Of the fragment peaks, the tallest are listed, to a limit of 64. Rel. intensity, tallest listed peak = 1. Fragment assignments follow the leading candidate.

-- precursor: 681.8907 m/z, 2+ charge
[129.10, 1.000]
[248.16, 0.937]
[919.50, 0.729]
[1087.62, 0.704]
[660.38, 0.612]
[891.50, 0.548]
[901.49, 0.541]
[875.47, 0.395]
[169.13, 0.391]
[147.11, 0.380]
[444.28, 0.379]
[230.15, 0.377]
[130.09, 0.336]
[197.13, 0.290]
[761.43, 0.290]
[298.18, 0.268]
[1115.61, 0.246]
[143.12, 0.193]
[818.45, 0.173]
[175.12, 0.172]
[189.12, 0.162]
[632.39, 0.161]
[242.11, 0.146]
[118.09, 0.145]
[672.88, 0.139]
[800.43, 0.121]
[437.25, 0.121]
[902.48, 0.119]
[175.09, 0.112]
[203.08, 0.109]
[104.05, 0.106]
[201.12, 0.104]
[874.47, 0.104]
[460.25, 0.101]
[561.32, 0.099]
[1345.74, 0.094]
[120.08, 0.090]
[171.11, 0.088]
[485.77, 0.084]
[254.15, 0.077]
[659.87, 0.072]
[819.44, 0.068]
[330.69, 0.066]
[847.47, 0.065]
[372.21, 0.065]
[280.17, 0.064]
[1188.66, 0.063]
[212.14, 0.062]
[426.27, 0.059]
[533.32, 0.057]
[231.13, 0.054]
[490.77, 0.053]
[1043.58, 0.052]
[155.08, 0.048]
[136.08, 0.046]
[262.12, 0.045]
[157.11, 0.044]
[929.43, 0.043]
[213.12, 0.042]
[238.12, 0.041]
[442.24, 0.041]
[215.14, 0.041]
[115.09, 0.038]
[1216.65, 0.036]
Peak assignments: y(1) +K 147.11 | y(2) +T 248.16 | y(4) +PV 444.28 | b(5) 561.32 | b(6) +V 660.38 | b(6)^2+ 330.69 | b(7) +T 761.43 | b(8) +G 818.45 | b(9) +T 919.50 | b(9)^2+ 460.25 | b(11) +PV 1115.61 | b(12) +T 1216.65 | y(1)-H2O 129.10 | y(1)-NH3 130.09 | y(2)-H2O 230.15 | y(2)-NH3 231.13 | y(4)-H2O 426.27 | y(12)-H2O 1188.66 | b(7)-H2O^2+ 372.21 | b(8)-H2O 800.43 | b(9)-H2O 901.49 | b(9)-NH3 902.48 | a(5) 533.32 | a(6) 632.39 | a(9) 891.50 | a(11) 1087.62 | precursor-H2O^2+ 672.88 | int PV-CO 169.13 | int PV 197.13 | int VT 201.12 | int TPV-H2O 280.17 | int TPV 298.18 | F immonium 120.08
Candidates:
  RGVTFVTGTPVTK, probability 99%
Modified residues: none | Elemental formula: C61H103N17O18 | Precursor mass error: +0.1 ppm | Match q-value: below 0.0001 | Protein: NADH dehydrogenase-like protein yjlD (yjlD, A0A0B6APD9) | Residues: 221-233 | Taxon: Priestia megaterium

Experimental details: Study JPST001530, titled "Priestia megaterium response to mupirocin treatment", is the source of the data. Sample origin: Priestia megaterium NBRC 15308 = ATCC 14581. Sample details: strain: NBRC 15308 (ATCC 14581). The proteins underwent trypsin digestion. Mass spectrometer: Q Exactive.